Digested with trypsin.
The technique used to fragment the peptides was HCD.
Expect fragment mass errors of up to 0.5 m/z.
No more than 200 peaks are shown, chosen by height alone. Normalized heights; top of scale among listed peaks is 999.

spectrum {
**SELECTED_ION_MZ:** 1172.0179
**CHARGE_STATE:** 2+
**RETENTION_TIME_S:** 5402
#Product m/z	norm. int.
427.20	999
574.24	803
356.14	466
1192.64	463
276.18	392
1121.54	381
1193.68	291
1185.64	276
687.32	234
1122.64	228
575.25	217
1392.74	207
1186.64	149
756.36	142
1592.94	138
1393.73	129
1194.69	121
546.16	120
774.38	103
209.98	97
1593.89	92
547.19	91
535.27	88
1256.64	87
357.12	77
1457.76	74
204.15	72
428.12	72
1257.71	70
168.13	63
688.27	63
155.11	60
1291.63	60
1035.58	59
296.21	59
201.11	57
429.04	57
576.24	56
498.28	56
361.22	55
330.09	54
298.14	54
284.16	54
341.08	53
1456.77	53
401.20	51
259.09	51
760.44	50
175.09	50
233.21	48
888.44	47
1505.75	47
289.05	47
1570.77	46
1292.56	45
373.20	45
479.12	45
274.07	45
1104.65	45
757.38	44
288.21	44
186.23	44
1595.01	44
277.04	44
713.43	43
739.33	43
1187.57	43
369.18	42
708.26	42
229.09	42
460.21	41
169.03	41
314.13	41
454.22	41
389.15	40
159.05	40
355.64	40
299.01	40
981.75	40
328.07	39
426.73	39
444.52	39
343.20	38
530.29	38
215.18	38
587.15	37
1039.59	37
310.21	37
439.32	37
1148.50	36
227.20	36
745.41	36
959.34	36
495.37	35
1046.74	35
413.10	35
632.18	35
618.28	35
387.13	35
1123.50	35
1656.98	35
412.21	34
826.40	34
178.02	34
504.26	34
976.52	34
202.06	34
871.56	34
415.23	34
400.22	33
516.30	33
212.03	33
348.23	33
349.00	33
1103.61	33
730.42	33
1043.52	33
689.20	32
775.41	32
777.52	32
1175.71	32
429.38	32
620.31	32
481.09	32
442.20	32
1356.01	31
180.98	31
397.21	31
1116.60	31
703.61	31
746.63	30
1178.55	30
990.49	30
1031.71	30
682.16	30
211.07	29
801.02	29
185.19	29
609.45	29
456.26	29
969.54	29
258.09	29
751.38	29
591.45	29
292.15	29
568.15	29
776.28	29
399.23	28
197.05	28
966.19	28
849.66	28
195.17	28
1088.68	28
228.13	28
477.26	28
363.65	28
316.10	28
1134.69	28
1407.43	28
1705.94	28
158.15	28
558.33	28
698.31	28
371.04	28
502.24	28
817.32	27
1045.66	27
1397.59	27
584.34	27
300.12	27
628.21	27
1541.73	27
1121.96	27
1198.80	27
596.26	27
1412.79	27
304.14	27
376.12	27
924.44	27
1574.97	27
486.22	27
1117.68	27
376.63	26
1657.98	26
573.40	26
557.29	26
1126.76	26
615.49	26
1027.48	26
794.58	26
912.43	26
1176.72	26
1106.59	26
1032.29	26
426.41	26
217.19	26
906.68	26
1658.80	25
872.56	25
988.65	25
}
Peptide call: C[Pyro-carbamidomethyl]DPAFLSITVAPENYM[Oxidation]GSDTR (confidence 70%); anything else (confidence 30%)
Peak assignments:
ion	m/z
y1-NH3	158.15
y1	175.09
b2	259.09
y2	276.18
b3	356.14
b3 isotope	357.12
y3-H2O	373.20
b4	427.20
b4 isotope	428.12
y4-H2O	460.21
y5	535.27
a5	546.16
b5	574.24
b5 isotope	575.25
b6	687.32
b6 isotope	688.27
b7-H2O	756.36
b7-H2O isotope	757.38
b7	774.38
b7 isotope	775.41
y8	959.34
y10	1185.64
y10 isotope	1186.64
y11	1256.64
y11 isotope	1257.71
y13	1456.77